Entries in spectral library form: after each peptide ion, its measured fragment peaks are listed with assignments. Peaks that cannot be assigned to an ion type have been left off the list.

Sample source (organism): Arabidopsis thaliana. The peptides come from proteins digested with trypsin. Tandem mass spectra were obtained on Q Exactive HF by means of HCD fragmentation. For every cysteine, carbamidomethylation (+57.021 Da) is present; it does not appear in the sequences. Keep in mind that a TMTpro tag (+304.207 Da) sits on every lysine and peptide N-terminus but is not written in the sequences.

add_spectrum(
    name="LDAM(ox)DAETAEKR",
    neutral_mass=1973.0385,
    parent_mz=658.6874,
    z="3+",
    peaks={112.087: (769, "Imm-R-NH3"), 175.119: (4638, "y1"), 304.214: (2422, "y2^2"), 390.303: (1142, "a1"), 418.298: (2281, "b1"), 454.777: (2033, "y5^2"), 505.331: (1313, "a2"), 533.326: (4358, "b2"), 554.818: (5076, "y7^2"), 604.363: (2204, "b3"), 607.421: (1033, "y2"), 637.354: (9999, "precursor-CH4SO^3"), 802.427: (2957, "b5-CH4SO"), 908.545: (826, "y5"), 1108.628: (1192, "y7")}
)
Confidence: 0.99

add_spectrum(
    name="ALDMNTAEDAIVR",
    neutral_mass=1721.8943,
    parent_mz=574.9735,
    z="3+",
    peaks={102.056: (8688, "Imm-E"), 104.053: (8227, "Imm-M"), 175.119: (7156, "y1"), 274.188: (1445, "y2"), 305.214: (3993, "whole tag"), 376.252: (3784, "b1"), 458.308: (5406, "y4"), 489.336: (2294, "b2"), 573.335: (3713, "y5"), 604.364: (9999, "b3"), 702.381: (4920, "y6"), 735.407: (3757, "b4"), 773.416: (3440, "y7"), 874.468: (1846, "y8")}
)
Confidence: 0.99

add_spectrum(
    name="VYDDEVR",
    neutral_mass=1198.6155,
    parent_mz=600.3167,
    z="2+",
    peaks={102.055: (1739, "Imm-E"), 112.087: (1233, "Imm-R-NH3"), 136.076: (3736, "Imm-Y"), 158.092: (2424, "y1-NH3"), 175.119: (9999, "y1"), 257.161: (1007, "y2-NH3"), 274.188: (8471, "y2"), 305.214: (3989, "whole tag"), 376.288: (1154, "a1"), 403.230: (6053, "y3"), 404.283: (2482, "b1"), 518.257: (6144, "y4"), 523.168: (786, "internal YDDE"), 567.346: (637, "b2"), 682.379: (2047, "b3"), 796.342: (784, "y6"), 797.401: (2520, "b4"), 926.442: (2332, "b5"), 1025.505: (760, "b6")}
)
Confidence: 0.99

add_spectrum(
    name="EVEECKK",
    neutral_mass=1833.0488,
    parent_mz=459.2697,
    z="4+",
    peaks={102.056: (5086, "Imm-E"), 305.214: (6616, "whole tag"), 406.262: (2816, "a1"), 434.257: (9999, "b1"), 442.315: (1946, "y2^2"), 451.320: (6662, "y1"), 505.331: (1084, "a2"), 515.316: (360, "b2-H2O"), 522.331: (997, "y3^2"), 533.326: (4798, "b2"), 586.852: (702, "y4^2"), 634.373: (474, "a3"), 662.369: (2600, "b3"), 791.411: (540, "b4")}
)
Confidence: 0.99